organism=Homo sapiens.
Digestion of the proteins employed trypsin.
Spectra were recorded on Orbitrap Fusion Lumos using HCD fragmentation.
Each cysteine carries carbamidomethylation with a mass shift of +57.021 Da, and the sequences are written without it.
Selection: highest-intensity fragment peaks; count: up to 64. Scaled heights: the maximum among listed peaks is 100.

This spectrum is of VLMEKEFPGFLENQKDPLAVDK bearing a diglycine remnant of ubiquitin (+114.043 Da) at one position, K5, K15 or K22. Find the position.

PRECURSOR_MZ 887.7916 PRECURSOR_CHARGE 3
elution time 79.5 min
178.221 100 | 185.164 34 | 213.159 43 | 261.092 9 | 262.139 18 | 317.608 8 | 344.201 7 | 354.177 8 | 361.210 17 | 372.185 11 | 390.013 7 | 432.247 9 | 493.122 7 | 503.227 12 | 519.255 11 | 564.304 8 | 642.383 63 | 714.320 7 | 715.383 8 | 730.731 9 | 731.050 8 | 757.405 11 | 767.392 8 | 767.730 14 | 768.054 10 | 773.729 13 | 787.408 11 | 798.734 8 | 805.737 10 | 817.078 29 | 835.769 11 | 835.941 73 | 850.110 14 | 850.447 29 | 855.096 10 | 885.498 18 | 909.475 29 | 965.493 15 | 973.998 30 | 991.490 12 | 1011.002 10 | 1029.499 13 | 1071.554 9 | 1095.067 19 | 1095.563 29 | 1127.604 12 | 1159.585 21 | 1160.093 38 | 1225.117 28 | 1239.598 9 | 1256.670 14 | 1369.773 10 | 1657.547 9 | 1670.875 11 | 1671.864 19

Position of the modification: K5. Written out: VLMEK[GG]EFPGFLENQKDPLAVDK. Placement on K5 fits y15++ at 835.941, y16++ at 909.475 and y17++ at 973.998; placement on K15 does not. Judged by y6 at 642.383, y15++ at 835.941 and y17++ at 973.998, the fit is to K5 and not to K22.

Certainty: confident
Ions assigned:
a2	185.164
b2	213.159
ME internal	261.092
y2	262.139
b3	344.201
EK[GG]-H2O internal	354.177
y3	361.210
EK[GG] internal	372.185
y4	432.247
MEK[GG] internal	503.227
K[GG]EF internal	519.255
y10++	564.304
y6	642.383
b5	715.383
y7	757.405
y14++	787.408
y20+++	817.078
y15++	835.941
y8	885.498
y16++	909.475
y17-NH3++	965.493
y17++	973.998
b7	991.490
y18++	1095.067
y18++ isotope	1095.563
y10	1127.604
y19++	1159.585
y19++ isotope	1160.093
y20++	1225.117
y15	1670.875